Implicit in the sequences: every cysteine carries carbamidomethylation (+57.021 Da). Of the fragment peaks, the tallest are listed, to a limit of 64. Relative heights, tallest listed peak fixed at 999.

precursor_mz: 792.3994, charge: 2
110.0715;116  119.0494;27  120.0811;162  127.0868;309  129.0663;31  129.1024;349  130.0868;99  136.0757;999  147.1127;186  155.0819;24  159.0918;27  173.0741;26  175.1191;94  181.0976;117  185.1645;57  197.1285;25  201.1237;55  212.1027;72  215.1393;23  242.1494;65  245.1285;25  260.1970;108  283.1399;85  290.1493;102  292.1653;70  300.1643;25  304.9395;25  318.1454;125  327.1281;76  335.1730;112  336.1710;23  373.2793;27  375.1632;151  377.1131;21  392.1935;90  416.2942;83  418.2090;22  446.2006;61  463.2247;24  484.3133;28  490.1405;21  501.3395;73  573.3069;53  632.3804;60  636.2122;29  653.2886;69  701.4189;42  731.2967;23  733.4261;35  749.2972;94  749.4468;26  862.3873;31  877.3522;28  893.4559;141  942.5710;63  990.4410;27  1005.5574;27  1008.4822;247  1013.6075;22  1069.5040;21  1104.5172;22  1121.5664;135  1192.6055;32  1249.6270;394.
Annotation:
ion	m/z
y1+ +K	147.11
y2+ +L	260.20
y3+ +I	373.28
y4+ +Q	501.34
y5+ +M	632.38
y6+ +T	733.43
y7+ +C	893.46
y8+ +D	1008.48
y9+ +I	1121.57
y10+ +A	1192.61
y11+ +G	1249.63
b2+ +YK(+43.01)	335.17
b3+ +G	392.19
b4+ +A	463.22
y1-H2O+	129.10
y1-NH3+	130.09
y4-NH3+	484.31
b2-NH3+	318.15
b3-NH3+	375.16
b4-NH3+	446.20
internal GA	129.07
internal QI	242.15
internal K(+43.01)GA	300.16
internal DCT	377.11
Imm-Y	136.08
Rank 1: YK(+43.01)GAIDCTMQILK (high, 90%)
Molecular formula: C68H114N18O21S2
Theoretical neutral mass: 1582.7847 Da
Precursor mass error: -0.3 ppm
Cleavages seen: 11 of 12
From protein: ADP/ATP translocase (DPMN_023716, A0A9D4RBM8)
Organism: Dreissena polymorpha
Observed mass: 1582.784 Da

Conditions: Species: Dreissena polymorpha. Peptides were generated by digestion with trypsin. Run on Q Exactive HF.